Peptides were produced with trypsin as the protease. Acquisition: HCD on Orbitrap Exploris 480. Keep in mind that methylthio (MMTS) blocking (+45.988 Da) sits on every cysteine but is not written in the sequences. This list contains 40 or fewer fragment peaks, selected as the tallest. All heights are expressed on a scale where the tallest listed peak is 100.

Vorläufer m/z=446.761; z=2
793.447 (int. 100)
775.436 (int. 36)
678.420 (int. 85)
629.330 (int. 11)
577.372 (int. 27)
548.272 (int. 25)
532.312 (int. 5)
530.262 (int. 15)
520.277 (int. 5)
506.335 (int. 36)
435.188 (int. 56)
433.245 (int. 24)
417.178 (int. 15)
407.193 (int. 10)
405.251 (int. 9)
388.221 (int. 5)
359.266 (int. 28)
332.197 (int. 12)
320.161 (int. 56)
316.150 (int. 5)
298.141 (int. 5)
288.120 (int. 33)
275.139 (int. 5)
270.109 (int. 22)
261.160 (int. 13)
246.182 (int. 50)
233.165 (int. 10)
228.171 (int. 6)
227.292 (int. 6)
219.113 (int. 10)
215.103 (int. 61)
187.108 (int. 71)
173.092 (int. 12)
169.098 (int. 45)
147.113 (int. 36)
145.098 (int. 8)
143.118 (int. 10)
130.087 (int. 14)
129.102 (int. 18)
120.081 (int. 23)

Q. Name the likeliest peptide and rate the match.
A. VDTAFIVK
Probability: 99%

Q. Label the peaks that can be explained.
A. y7+ 793.447, y6+ 678.420, a2+ 187.108, b2+ 215.103, internal TAF 320.161, internal DTAF 435.188, y2+ 246.182, y7-H2O+ 775.436, y4+ 506.335, y1+ 147.113, internal DTA 288.120, y3+ 359.266, y5+ 577.372, internal TAFI 433.245, Imm-F 120.081, internal DTA-H2O 270.109, y1-H2O+ 129.102, y1-NH3+ 130.087, internal FI 261.160, internal TA 173.092, internal AFI 332.197, b6-H2O+ 629.330, internal AF 219.113, internal FI-CO 233.165, internal TA-CO 145.098, y2-H2O+ 228.171, y7-H2O++ 388.221, b3+ 316.150, b3-H2O+ 298.141

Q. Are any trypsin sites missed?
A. None.

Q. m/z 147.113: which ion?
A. m/z 147.113 is labelled y1+, which refers to the last residue (K), charge 1+.